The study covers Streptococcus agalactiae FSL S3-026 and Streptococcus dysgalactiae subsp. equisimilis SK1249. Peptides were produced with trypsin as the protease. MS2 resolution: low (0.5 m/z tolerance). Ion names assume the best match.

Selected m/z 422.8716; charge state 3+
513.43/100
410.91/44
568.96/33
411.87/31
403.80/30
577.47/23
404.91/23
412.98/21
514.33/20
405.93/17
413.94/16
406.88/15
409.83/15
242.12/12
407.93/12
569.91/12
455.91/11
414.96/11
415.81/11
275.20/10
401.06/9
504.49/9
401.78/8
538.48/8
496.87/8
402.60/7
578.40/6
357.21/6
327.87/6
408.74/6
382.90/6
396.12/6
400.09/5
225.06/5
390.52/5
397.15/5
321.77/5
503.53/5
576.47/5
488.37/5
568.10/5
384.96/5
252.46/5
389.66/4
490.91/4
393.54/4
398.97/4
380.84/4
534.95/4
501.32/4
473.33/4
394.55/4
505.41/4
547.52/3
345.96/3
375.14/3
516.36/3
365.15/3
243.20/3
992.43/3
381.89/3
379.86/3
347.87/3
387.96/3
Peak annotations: b2-NH3 = 225.06 | b2 = 242.12 | y2 = 275.20 | b3 = 357.21 | y8 2+ = 455.91 | b9 2+ = 496.87 | b5 = 501.32 | y4 or y9-H2O 2+ = 504.49 | y9 2+ = 513.43 | y10 2+ = 577.47 | b9 = 992.43
Sequences that fit: {"LQDSGFDNDKK": "high"}
Chemical formula: C53H83N15O21
Calculated monoisotopic mass: 1265.5888 Da
Error: +3.3 ppm
Bonds covered: 5 of 10
Taxon: Streptococcus agalactiae